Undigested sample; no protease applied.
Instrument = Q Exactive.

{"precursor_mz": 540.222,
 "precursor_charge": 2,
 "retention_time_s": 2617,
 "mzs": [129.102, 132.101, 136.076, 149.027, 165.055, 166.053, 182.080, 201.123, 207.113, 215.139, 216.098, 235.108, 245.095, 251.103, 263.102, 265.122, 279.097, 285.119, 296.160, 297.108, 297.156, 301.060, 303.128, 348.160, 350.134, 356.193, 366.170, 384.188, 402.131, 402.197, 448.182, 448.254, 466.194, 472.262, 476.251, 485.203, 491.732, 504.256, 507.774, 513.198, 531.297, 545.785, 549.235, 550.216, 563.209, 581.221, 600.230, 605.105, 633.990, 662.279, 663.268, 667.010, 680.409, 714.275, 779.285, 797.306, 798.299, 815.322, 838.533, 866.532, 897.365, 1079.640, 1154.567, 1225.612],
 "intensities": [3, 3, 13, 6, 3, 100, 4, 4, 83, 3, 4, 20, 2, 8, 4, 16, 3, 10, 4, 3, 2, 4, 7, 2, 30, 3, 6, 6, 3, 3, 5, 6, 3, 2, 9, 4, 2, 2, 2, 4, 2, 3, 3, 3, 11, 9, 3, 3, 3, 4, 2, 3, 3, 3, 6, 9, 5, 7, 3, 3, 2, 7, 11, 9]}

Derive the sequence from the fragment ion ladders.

In neutral form, the 2+ precursor at m/z 540.222 has a mass of 1078.429 Da.

y-ion series, C-terminus onward, starting at 19.018 (water plus a proton):
y1 166.053: +147.035 = M(+15.99)
y2 265.122: +99.069 = V
y3 366.170: +101.048 = T
Remaining mass between the last y ion and MH+: 713.27 = a stretch that the mass alone does not identify

b-ion ladder, read starting at the N-terminus, from a single proton (1.007):
b2 235.108: +234.101 = a mass that would fit A + Y, or F + S, or H + P
b3 350.134: +115.026 = D
b4 513.198: +163.064 = Y
b5 600.230: +87.032 = S
b6 714.275: +114.045 = N
b7 815.322: +101.047 = T
From the last b ion to the whole peptide (MH+, less water): 246.10 = a mass that would fit M(+15.99) + V

These singly charged ions give only part of the sequence: {234.101}DYSNTVM[+15.9949].

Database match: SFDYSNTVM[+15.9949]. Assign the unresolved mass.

234.101: SF, 234.100 by calculation
Total: 1078.428 Da calculated, 1078.429 Da from the precursor.

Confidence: 99%
Peak labels:
166.053  y1
207.113  a2
350.134  b3
235.108  b2
265.122  y2
136.076  Y immonium
285.119  SNT-H2O internal
797.306  b7-H2O
251.103  YS internal
303.128  SNT internal
815.322  b7
366.170  y3
798.299  b7-NH3
263.102  FD internal
513.198  b4
216.098  NT internal
201.123  y2-CH4SO
485.203  a4
279.097  DY internal
466.194  YSNT internal
549.235  y5-H2O
550.216  y5-NH3
402.197  SNTV internal
714.275  b6
600.230  b5
348.160  y3-H2O
897.365  b8-NH3